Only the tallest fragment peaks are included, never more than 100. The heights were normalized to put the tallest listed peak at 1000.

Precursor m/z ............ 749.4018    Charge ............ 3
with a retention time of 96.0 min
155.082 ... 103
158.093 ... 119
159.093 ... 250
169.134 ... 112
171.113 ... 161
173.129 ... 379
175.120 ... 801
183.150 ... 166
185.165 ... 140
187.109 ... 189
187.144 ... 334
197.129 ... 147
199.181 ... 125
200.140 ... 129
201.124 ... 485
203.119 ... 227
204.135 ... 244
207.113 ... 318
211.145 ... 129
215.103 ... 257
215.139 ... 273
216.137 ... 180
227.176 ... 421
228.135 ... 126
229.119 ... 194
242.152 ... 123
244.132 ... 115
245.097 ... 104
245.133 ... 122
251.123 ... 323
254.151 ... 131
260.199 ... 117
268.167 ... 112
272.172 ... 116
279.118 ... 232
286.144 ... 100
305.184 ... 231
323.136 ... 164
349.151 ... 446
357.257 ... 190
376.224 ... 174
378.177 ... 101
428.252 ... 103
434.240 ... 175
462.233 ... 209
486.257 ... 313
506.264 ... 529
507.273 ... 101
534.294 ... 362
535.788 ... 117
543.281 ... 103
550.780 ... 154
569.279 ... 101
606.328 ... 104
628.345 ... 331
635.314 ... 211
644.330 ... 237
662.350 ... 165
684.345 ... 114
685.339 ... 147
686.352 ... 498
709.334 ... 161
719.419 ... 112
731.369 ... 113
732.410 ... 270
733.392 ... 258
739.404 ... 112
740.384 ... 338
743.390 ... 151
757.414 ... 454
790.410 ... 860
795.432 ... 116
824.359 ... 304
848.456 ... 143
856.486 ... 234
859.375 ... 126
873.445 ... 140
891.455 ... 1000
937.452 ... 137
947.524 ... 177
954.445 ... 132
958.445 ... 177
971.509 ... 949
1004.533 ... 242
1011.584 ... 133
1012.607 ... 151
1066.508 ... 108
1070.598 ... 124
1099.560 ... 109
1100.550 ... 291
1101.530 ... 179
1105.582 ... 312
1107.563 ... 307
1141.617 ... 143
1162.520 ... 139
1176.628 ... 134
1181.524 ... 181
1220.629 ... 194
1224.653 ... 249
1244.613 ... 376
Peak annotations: 187.109: y(2)-NH3; 201.124: a(2); 204.135: y(2); 229.119: b(2); 286.144: internal DVA; 305.184: y(3); 376.224: y(4); 428.252: b(4); 486.257: b(9)^2; 534.294: y(6); 535.788: b(10)^2; 543.281: b(5); 644.330: b(6); 662.350: y(7); 733.392: y(8); 739.404: b(7)-H2O; 740.384: b(7)-NH3; 743.390: parent-H2O^3; 757.414: b(7); 790.410: y(9); 848.456: b(17)-NH3^2; 856.486: b(8); 873.445: y(10)-H2O; 891.455: y(10); 971.509: b(9); 1004.533: y(11); 1105.582: y(12); 1141.617: b(11); 1176.628: y(13); 1224.653: b(12)-H2O
Suggested sequence: DLKADTIVDVATLTGAQGTATGK
Certainty: 99%
Molecular formula: C95H164N26O36
Theoretical neutral mass: 2245.1802 Da
Error: +1.5 ppm
Bonds covered: 18 of 22
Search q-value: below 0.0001
Observed mass: 2245.184 Da

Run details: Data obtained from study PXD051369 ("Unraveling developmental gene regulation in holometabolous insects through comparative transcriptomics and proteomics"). Species of origin: Bombyx mori. The sample: material: whole animal; time: pupa, day 3 post-pupation; stage: pupa. Cleavage enzyme: trypsin. Instrument used: Orbitrap Exploris 480. Fragmentation used: HCD.